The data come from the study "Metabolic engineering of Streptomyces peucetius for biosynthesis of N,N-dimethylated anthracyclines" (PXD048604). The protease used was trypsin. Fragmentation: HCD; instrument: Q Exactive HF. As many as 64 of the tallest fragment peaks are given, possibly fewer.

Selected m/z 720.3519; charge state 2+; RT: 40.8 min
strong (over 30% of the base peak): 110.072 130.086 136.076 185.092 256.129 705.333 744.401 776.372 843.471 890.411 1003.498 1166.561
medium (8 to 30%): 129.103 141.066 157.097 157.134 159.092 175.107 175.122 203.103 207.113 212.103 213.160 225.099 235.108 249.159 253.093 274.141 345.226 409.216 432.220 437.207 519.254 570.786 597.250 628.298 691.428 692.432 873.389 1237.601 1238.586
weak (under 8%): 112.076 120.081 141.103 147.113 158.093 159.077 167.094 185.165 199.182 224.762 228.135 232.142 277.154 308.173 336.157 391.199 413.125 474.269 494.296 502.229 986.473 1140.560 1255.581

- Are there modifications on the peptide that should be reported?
  None.

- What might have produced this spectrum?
  1) TTAYLNAWSQER, probability 0.99

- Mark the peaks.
  175.122 y1 | 432.220 y3 | 519.254 y4 | 705.333 y5 | 776.372 y6 | 890.411 y7 | 1003.498 y8 | 1166.561 y9 | 1237.601 y10 | 203.103 b2 | 274.141 b3 | 437.207 b4 | 158.093 y1-NH3 | 502.229 y4-NH3 | 873.389 y7-NH3 | 986.473 y8-NH3 | 185.092 b2-H2O | 256.129 b3-H2O | 175.107 a2 | 207.113 internal AY-CO | 228.135 internal LN | 235.108 internal AY | 249.159 internal YL-CO | 277.154 internal YL | 336.157 internal TAY | 391.199 internal YLN | 136.076 immonium Y | 159.092 immonium W

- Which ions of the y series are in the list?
  y1, y3, y4, y5, y6, y7, y8, y9 and y10.

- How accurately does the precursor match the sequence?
  Computed m/z 720.3493, giving +3.6 ppm error.